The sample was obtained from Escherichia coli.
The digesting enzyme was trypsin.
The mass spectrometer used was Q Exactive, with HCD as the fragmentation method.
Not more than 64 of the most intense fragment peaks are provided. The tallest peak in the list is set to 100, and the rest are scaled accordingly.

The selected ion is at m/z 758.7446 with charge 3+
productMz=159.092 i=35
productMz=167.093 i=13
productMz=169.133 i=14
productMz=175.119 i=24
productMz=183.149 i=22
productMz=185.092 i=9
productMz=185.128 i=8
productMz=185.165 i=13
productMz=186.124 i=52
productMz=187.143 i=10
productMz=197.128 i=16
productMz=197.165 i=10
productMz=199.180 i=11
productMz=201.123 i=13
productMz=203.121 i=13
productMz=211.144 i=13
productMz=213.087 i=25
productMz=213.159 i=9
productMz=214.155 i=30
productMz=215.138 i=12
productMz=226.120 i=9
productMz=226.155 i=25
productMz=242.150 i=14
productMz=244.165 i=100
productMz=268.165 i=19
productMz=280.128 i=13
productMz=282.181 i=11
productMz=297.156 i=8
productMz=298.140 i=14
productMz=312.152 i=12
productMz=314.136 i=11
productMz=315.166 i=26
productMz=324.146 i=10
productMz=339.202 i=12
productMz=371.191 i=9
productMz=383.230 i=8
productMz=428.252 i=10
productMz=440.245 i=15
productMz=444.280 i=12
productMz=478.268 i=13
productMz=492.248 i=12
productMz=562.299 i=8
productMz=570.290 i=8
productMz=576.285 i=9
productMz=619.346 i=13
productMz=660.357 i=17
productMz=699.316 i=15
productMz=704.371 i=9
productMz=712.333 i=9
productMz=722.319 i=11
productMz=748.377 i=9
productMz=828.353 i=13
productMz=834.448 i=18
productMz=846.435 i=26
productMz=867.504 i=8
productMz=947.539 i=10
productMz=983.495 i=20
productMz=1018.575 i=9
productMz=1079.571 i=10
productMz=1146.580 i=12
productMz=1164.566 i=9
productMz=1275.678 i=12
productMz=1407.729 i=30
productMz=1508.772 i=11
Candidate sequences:
  [Carbamidomethyl]-KEIGPLATPDVLHWTDSLPK (prob. 0.80)
  K[Carbamidomethyl]EIGPLATPDVLHWTDSLPK (prob. 0.05)
Localization is not certain.
Protein: Acetyl-coenzyme A synthetase (acs, Q8X5T5)
Location: 585-604
Taxon: Escherichia coli
Marked peaks, assuming the first:
159.092  Imm-W
183.149  int PL-CO
185.092  int PD-CO
185.128  int LA
185.165  int VL-CO
186.124  b1
201.123  int SL
211.144  int PL
213.087  int PD
213.159  int VL
226.155  y2-H2O
244.165  y2
268.165  int IGP
282.181  int PLA
297.156  b2-H2O
298.140  b2-NH3
314.136  int TPD
315.166  b2
324.146  int HW
339.202  b6-H2O^2
383.230  int PLAT
428.252  b3
444.280  y4
492.248  y8^2
562.299  int PDVLH
660.357  y6
704.371  y12^2
748.377  int PDVLHW
846.435  y7
983.495  y8
1079.571  b10
1407.729  y12
1508.772  y13